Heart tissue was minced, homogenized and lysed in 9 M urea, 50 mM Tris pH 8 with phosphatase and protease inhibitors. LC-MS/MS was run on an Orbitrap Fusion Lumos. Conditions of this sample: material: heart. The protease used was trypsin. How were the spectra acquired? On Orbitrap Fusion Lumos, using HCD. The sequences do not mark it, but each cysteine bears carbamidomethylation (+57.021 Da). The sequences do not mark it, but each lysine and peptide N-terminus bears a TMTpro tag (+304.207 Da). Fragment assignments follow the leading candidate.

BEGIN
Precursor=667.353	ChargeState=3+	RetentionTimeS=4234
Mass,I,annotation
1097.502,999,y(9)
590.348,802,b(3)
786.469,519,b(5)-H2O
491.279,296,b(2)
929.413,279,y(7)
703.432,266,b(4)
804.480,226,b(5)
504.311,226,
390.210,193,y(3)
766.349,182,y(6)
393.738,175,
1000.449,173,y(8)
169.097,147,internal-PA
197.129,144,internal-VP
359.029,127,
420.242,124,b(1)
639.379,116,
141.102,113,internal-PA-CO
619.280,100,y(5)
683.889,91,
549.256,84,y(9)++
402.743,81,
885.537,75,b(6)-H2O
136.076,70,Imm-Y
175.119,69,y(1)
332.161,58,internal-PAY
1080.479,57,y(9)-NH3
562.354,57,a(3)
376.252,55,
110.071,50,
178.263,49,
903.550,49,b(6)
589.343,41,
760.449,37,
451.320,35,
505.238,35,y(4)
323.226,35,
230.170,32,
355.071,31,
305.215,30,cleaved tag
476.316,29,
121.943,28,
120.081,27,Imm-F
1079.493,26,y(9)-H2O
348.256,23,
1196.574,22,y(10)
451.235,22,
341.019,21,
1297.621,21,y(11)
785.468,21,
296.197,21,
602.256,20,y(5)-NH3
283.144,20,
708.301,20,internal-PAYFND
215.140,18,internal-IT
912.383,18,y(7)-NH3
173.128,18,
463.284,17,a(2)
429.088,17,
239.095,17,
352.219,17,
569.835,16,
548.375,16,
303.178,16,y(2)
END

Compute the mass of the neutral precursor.
A neutral mass of 1999.037 Da follows from (m/z − 1.00728) × 3.

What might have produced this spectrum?
N[Deamidated]AVITVPAYFNDSQR
Confidence in the match: confident, 99%
Also possible: -

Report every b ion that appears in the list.
b1, b2, b3, b4, b5 and b6.

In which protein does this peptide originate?
Heat shock 70 kDa protein 1-like (Hspa1l, P16627), residues 143 to 157; number of other genes with the same peptide: 7.